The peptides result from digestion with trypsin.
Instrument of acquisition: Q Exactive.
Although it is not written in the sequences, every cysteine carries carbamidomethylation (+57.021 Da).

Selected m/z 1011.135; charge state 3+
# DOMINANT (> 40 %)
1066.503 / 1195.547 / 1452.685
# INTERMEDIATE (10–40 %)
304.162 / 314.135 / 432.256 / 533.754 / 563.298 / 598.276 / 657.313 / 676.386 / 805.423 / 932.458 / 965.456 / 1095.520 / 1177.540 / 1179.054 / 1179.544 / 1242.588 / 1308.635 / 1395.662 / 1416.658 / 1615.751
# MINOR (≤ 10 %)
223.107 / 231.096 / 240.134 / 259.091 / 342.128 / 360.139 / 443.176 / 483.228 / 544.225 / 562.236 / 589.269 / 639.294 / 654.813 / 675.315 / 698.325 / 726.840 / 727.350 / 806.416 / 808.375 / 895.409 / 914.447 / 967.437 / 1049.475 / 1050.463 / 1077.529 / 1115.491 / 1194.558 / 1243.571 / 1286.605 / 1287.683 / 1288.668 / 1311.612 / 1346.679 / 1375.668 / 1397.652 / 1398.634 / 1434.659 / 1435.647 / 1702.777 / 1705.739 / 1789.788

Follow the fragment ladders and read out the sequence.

For precursor m/z 1011.135 and charge 3+: neutral mass 3030.383 Da.

Starting from water plus a proton (19.018), the y series reads from the C-terminus:
y2 304.162: +285.144 = a gap consistent with E + R, or V + W
y3 432.256: +128.094 = K
y4 563.298: +131.042 = M
y5 676.386: +113.088 = L/I
y6 805.423: +129.037 = E
y7 965.456: +160.033 = C(+57.02)
y8 1066.503: +101.047 = T
y9 1195.547: +129.044 = E
y10 1308.635: +113.088 = L/I
y11 1395.662: +87.027 = S
y12 1452.685: +57.023 = G
y13 1615.751: +163.066 = Y
y14 1702.777: +87.026 = S
From the last y ion up to MH+: 1328.61 = residues not identified by this step

b fragments, read from the N-terminus, starting with one proton (1.007):
b 562.236: +561.229 = residues not identified by this step
b 675.315: +113.079 = L/I
b 932.458: +257.143 = a gap consistent with E + K, or R + T
b 1095.520: +163.062 = Y
b 1242.588: +147.068 = F
b 1416.658: +174.070 = possibly S + S

From b 1242.588, y 1702.777 and the neutral mass: 87.03 = S

Putting the steps together: [561.229]L[257.143]YFSSYGSLETCELMK[285.144]. This is not a full sequence. Leu and Ile weigh the same, so both are written L.

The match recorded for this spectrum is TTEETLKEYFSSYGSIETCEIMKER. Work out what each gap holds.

TTEET accounts for the 561.229 gap (calc. 561.228).
KE accounts for the 257.143 gap (calc. 257.138).
ER accounts for the 285.144 gap (calc. 285.144).
Peptide mass: 3030.384 Da (calculated).

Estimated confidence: firm
Assignments: 304.162 (y2), 432.256 (y3), 563.298 (y4), 676.386 (y5), 805.423 (y6), 965.456 (y7), 483.228 (y7^2+), 1066.503 (y8), 533.754 (y8^2+), 1195.547 (y9), 598.276 (y9^2+), 1308.635 (y10), 654.813 (y10^2+), 1395.662 (y11), 1452.685 (y12), 726.840 (y12^2+), 1615.751 (y13), 808.375 (y13^2+), 1702.777 (y14), 895.409 (y15^2+), 1179.054 (y19^2+), 562.236 (b5), 675.315 (b6), 932.458 (b8), 1095.520 (b9), 1242.588 (b10), 1416.658 (b12), 1049.475 (y8-17), 1177.540 (y9-18), 589.269 (y9-18^2+), 1434.659 (y12-18), 1435.647 (y12-17), 314.135 (b3-18), 443.176 (b4-18), 544.225 (b5-18), 657.313 (b6-18), 914.447 (b8-18), 1311.612 (b11-18), 1398.634 (b12-18), 231.096 (TE internal), 259.091 (EE internal), 342.128 (TEE-18 internal), 360.139 (TEE internal)